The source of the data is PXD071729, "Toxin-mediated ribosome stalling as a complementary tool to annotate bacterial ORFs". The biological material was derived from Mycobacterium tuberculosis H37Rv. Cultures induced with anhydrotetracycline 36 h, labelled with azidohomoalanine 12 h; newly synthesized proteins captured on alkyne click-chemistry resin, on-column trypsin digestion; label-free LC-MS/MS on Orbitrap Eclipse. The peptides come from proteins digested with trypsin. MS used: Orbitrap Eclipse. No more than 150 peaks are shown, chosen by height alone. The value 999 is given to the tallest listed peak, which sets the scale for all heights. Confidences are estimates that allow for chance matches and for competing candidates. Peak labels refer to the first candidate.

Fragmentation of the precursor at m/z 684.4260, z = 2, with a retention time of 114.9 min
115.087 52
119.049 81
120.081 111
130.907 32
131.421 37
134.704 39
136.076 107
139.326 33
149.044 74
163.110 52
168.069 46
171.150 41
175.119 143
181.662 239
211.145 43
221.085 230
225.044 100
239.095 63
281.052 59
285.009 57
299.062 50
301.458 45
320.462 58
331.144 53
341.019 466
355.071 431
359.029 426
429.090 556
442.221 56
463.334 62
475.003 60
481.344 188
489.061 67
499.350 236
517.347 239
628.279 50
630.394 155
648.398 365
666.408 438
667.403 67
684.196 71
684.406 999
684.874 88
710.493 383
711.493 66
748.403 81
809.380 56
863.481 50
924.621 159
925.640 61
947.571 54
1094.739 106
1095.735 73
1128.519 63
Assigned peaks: 175.119 y1 +R | 710.493 y6 | 924.621 y8 +TI | 1094.739 y10 +GL | 331.144 b4 | 115.087 a2 | 711.493 y6 M+1 | 1095.735 y10 M+1
Matches:
  AAMGLTIPVLLIR (strong, 90%)
Elemental formula: C63H114N16O15S
Precursor mass error: +0.3 ppm
Backbone bonds with an ion: 5 of 12
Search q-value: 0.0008
Taxon: Mycobacterium tuberculosis
Neutral mass: 1366.837 Da
Stretches of unproven order: A1-M3, T6-I7, P8-I12